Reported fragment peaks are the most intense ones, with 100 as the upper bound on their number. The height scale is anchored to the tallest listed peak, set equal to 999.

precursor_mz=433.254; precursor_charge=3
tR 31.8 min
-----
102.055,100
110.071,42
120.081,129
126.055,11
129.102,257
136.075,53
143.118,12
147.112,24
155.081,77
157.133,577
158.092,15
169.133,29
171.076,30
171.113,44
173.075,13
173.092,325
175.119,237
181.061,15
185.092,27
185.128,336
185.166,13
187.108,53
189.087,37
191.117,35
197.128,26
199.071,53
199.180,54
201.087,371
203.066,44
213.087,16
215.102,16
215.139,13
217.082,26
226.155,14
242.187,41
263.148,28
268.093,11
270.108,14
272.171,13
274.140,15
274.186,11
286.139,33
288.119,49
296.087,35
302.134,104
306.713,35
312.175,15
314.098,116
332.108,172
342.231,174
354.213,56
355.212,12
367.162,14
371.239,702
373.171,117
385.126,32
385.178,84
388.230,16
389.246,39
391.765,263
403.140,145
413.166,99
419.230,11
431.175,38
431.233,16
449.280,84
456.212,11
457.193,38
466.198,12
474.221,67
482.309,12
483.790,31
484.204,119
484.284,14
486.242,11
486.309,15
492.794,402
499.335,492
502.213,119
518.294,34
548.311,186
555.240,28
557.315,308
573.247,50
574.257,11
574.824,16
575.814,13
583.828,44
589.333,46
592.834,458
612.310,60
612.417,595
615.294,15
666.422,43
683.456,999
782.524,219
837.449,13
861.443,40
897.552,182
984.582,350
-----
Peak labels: y1 at 175.12 | y2 at 274.19 | y3 at 371.24 | y4 at 499.34 | y5 at 612.42 | y5^2+ at 306.71 | y6 at 683.46 | y6^2+ at 342.23 | y7 at 782.52 | y7^2+ at 391.77 | y8 at 897.55 | y8^2+ at 449.28 | y9 at 984.58 | y9^2+ at 492.79 | y10^2+ at 557.32 | y11^2+ at 592.83 | b2 at 185.13 | b6 at 615.29 | y1-17 at 158.09 | y3-17 at 354.21 | y4-17 at 482.31 | y6-17 at 666.42 | y9-18^2+ at 483.79 | y9-17^2+ at 484.28 | y10-18^2+ at 548.31 | y11-18^2+ at 583.83 | a2 at 157.13 | internal VA-28 at 143.12 | internal PV-28 at 169.13 | internal VA at 171.11 | internal AE-28 at 173.09 | internal DV-28 at 187.11 | internal ES-28 at 189.09 | internal PV at 197.13 | internal ES-18 at 199.07 | internal AE at 201.09 | internal SD at 203.07 | internal DV at 215.10 | internal ES at 217.08 | internal KP at 226.16 | internal LK at 242.19 | internal AES-18 at 270.11 | internal DVA at 286.14 | internal AES at 288.12 | internal SDV at 302.13 | internal ESD-18 at 314.10 | internal ESD at 332.11 | internal SDVA at 373.17 | internal ESDV at 431.18 | E immonium at 102.06
ID: IAESDVALKPVR [99%]
Matched intensity: 81%
Cleavages seen: 11 of 11
Measured neutral mass: 1296.740 Da

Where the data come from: The origin of the sample is Amycolatopsis mediterranei S699. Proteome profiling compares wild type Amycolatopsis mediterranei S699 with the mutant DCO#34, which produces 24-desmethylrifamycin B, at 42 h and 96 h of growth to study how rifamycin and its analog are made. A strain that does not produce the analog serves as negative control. Sample details: material: cells. The digestion used trypsin. Acquisition was done on Q Exactive.